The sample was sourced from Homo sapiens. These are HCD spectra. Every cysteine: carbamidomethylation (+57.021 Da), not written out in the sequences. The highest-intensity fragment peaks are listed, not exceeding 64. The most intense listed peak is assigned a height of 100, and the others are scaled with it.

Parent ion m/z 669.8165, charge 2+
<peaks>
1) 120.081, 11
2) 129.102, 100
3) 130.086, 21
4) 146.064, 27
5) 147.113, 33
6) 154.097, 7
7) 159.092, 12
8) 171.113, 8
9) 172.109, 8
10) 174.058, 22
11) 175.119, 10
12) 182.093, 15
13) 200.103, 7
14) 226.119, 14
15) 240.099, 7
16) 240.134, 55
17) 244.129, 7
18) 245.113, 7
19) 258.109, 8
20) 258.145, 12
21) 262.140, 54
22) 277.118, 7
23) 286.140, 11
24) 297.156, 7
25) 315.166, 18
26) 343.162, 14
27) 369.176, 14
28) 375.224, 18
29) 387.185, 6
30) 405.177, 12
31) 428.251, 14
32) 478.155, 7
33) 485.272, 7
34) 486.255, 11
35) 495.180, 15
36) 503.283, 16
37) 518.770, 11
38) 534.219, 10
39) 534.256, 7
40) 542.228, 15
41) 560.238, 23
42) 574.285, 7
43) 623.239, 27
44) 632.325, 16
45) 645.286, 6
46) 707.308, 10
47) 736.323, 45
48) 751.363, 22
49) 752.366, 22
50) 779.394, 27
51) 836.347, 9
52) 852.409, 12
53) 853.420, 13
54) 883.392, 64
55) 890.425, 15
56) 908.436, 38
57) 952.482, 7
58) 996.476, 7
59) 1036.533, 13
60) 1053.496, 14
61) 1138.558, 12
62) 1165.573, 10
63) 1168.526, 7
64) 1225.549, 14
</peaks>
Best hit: [Acetyl]-MEKEFEQIDK
Probability correct: 0.99
Other possibilities: none
Formula: C58H91N13O21S
Precursor mass error: +0.8 ppm
Protein: Tyrosine-protein phosphatase non-receptor type 1 (PTPN1, P18031)
Species: Homo sapiens
Precursor neutral mass: 1337.618 Da
Residues the ladder does not order: none
Fragment assignments:
<peaks>
1) 120.081, 11 F immonium
2) 129.102, 100 y1-H2O
3) 130.086, 21 y1-NH3
4) 146.064, 27 a1
5) 147.113, 33 y1
6) 154.097, 7 none
7) 159.092, 12 none
8) 171.113, 8 none
9) 172.109, 8 none
10) 174.058, 22 b1
11) 175.119, 10 none
12) 182.093, 15 none
13) 200.103, 7 none
14) 226.119, 14 none
15) 240.099, 7 none
16) 240.134, 55 none
17) 244.129, 7 y2-H2O
18) 245.113, 7 y2-NH3
19) 258.109, 8 none
20) 258.145, 12 none
21) 262.140, 54 y2
22) 277.118, 7 none
23) 286.140, 11 none
24) 297.156, 7 none
25) 315.166, 18 none
26) 343.162, 14 none
27) 369.176, 14 EKE-H2O internal
28) 375.224, 18 y3
29) 387.185, 6 EKE internal
30) 405.177, 12 FEQ internal
31) 428.251, 14 none
32) 478.155, 7 none
33) 485.272, 7 y4-H2O
34) 486.255, 11 y4-NH3
35) 495.180, 15 none
36) 503.283, 16 y4
37) 518.770, 11 y8 2+
38) 534.219, 10 EFEQ internal
39) 534.256, 7 EKEF internal
40) 542.228, 15 b4-H2O
41) 560.238, 23 b4
42) 574.285, 7 y9-H2O 2+
43) 623.239, 27 none
44) 632.325, 16 y5
45) 645.286, 6 none
46) 707.308, 10 b5
47) 736.323, 45 none
48) 751.363, 22 none
49) 752.366, 22 none
50) 779.394, 27 y6
51) 836.347, 9 b6
52) 852.409, 12 none
53) 853.420, 13 none
54) 883.392, 64 none
55) 890.425, 15 y7-H2O
56) 908.436, 38 y7
57) 952.482, 7 none
58) 996.476, 7 none
59) 1036.533, 13 y8
60) 1053.496, 14 none
61) 1138.558, 12 none
62) 1165.573, 10 y9
63) 1168.526, 7 none
64) 1225.549, 14 none
</peaks>